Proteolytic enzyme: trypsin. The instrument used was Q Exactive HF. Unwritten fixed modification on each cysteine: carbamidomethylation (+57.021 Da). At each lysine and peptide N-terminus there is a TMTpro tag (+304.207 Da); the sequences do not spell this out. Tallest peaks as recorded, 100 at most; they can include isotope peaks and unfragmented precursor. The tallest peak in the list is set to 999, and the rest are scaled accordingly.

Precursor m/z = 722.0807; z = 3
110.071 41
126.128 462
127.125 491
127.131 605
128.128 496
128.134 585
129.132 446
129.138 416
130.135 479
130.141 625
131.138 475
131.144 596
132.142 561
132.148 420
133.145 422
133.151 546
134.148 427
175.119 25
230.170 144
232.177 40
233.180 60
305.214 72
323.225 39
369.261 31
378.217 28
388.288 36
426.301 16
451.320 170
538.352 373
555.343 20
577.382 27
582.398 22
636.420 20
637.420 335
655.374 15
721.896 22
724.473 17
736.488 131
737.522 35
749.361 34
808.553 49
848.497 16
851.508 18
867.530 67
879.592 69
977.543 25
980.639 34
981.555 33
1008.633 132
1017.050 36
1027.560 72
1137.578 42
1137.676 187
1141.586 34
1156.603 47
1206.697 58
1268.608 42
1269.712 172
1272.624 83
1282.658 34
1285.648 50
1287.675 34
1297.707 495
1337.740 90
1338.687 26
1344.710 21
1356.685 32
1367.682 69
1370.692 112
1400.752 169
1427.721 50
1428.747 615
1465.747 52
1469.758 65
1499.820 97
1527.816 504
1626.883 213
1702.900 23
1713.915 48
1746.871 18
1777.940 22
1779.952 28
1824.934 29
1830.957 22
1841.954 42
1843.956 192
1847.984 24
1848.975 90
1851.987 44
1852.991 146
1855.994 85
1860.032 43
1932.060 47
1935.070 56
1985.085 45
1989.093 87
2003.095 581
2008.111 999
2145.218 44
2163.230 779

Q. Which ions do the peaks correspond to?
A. 126.128 is reporter, 127.125 is reporter, 127.131 is reporter, 128.128 is reporter, 128.134 is reporter, 129.132 is reporter, 129.138 is reporter, 130.135 is reporter, 130.141 is reporter, 131.138 is reporter, 131.144 is reporter, 132.142 is reporter, 132.148 is reporter, 133.145 is reporter, 133.151 is reporter, 134.148 is reporter, 305.214 is whole tag, 369.261 is b1 2+, 451.320 is y1, 538.352 is y2, 637.420 is y3, 736.488 is y4, 737.522 is b1, 808.553 is b2, 867.530 is y5, 879.592 is b3, 980.639 is a4, 1008.633 is b4, 1027.560 is y6, 1137.676 is b5, 1156.603 is y7, 1268.608 is y8-NH3, 1269.712 is a6, 1285.648 is y8, 1297.707 is b6, 1356.685 is y9, 1400.752 is a7, 1427.721 is y10, 1428.747 is b7, 1499.820 is a8, 1527.816 is b8, 1626.883 is b9, 1713.915 is b10

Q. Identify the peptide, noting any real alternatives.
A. KAAEECMVVSK [very high]